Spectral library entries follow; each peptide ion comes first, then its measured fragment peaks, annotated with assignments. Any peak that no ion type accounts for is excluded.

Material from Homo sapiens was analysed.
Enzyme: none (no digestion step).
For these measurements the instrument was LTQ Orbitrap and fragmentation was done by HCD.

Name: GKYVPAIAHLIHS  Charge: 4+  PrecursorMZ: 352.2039
110.071	100% Imm-H
136.075	54% Imm-Y
169.097	50% b2-NH3
186.123	53% b2
225.097	22% y2-H2O
235.143	18% y4++
243.108	48% y2
282.180	14% internal PAI
294.665	6% y5-H2O++
303.670	17% y5++
321.190	7% a3
322.186	70% internal IAH
331.175	42% b3-H2O
338.181	7% y3-H2O
339.188	13% y6++
349.186	49% b3
356.191	14% y3
364.233	21% internal HLI
393.223	12% internal AIAH
420.259	12% a4
435.270	27% internal IAHL
448.254	25% b4
469.276	10% y4
490.276	16% internal PAIAH
603.359	12% internal PAIAHL
606.335	10% y5
677.371	15% y6
Posterior probability: 99%